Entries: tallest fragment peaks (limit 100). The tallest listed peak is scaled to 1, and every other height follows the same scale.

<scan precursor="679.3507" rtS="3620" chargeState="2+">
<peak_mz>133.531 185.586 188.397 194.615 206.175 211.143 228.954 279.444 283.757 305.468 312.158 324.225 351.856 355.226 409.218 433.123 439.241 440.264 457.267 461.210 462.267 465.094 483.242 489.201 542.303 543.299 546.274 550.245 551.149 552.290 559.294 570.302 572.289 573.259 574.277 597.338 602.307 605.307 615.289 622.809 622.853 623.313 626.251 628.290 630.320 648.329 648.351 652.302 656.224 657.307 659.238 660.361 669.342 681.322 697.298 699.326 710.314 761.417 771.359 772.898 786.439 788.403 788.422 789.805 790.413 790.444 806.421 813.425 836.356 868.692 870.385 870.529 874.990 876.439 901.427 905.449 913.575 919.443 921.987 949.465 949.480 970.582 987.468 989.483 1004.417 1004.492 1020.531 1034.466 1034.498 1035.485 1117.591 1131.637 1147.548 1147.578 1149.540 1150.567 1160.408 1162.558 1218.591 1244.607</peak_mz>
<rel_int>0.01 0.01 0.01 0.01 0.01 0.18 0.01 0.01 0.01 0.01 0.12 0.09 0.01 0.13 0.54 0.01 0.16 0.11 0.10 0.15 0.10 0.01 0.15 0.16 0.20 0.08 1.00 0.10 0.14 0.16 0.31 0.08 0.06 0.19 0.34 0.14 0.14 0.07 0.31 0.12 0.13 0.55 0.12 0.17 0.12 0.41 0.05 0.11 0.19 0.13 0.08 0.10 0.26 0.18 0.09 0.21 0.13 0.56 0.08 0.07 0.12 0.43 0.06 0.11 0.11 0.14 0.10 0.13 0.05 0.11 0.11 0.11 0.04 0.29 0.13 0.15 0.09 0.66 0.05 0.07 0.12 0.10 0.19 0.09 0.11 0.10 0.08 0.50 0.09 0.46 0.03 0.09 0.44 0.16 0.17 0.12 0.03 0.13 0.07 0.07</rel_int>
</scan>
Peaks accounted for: 409.218 = y3 +AYR; 546.274 = y4 +H; 788.403 = y6 +EI; 919.443 = y7 +M; 1034.466 = y8 +D; 1147.548 = y9 +L; 574.277 = y9++; 1218.591 = y10 +A; 211.143 = b2 +(+26)-LA; 324.225 = b3 +L; 570.302 = b5 +DM; 699.326 = b6 +E; 949.480 = b8 +IH; 1020.531 = b9 +A; 901.427 = y7-H2O; 552.290 = b5-H2O; 681.322 = b6-H2O; 489.201 = int LDME
Proposed peptide: (+26)-LALDMEIHAYR 40%
Precursor neutral mass: 1356.687 Da

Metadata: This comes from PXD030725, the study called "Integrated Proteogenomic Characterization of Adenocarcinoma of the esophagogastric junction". Derived from Homo sapiens. The sample: material: esophagogastric junction tissue. Protease for the digest: trypsin. The mass spectrometer used for acquisition was autoflex.